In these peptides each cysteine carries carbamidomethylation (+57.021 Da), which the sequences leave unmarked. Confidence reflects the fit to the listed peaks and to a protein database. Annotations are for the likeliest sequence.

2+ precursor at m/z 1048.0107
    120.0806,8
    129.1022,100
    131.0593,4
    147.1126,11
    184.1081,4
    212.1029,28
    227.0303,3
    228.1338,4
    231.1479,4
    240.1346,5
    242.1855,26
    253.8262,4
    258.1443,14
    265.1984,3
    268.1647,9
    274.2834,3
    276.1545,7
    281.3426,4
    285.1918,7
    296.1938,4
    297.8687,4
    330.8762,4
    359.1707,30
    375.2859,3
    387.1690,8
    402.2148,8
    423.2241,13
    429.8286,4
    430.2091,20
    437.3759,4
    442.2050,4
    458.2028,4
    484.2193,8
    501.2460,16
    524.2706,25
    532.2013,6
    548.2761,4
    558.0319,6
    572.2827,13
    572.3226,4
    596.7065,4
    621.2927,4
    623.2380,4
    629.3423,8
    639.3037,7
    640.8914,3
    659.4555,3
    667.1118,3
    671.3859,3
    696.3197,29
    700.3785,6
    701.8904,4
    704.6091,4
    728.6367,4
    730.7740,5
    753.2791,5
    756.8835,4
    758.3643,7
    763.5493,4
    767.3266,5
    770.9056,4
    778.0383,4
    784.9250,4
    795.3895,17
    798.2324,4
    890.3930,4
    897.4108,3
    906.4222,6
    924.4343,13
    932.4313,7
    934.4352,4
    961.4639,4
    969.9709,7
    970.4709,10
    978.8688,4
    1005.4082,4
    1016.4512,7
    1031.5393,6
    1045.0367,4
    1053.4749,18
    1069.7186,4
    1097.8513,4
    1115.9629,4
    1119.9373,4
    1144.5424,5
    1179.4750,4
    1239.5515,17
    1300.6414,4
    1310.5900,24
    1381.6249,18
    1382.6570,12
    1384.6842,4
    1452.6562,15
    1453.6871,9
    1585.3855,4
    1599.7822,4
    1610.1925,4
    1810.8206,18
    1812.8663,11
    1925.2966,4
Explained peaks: 147.1126 [y1 +K], 276.1545 [y2 +E], 423.2241 [y3 +F], 524.2706 [y4 +T], 639.3037 [y5 +D], 696.3197 [y6 +G], 795.3895 [y7 +V], 924.4343 [y8 +E], 1053.4749 [y9 +E], 1239.5515 [y10 +W], 1310.5900 [y11 +A], 1381.6249 [y12 +A], 1452.6562 [y13 +A], 1810.8206 [y16 +PNF], 969.9709 [y17²⁺ +K], 285.1918 [b2 +(carb)-LK], 1300.6414 [b11], 258.1443 [y2-H2O], 621.2927 [y5-H2O], 906.4222 [y8-H2O], 897.4108 [y16-NH3²⁺], 268.1647 [b2-NH3], 129.1022 [a1], 184.1081 [PN-CO internal], 212.1029 [PN internal], 359.1707 [PNF internal], 387.1690 [AWE internal], 430.2091 [PNFA internal], 458.2028 [AAWE internal], 501.2460 [PNFAA internal], 572.2827 [PNFAAA internal], 120.0806 [immonium F], 970.4709 [y17²⁺+i]
Top candidate: (carb)-LKPNFAAAWEEVGDTFEK, probability 0.99
Mods: carbamylation on the N-terminus
Chemical formula: C96H139N23O30
Theoretical neutral mass: 2094.0058 Da
Bond coverage: 15 of 17
Protein: Coatomer subunit gamma-2 (COPG2, Q9UBF2)
Residues: 765-782

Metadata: Derived from Homo sapiens. Sample conditions: clinical group: histologically normal; time: adult; material: monocytes; extract: basic reversed-phase peptide fractionation; method: basic reversed-phase fractionation, LTQ Orbitrap Elite; fraction: 15. The peptide ions were fragmented by HCD.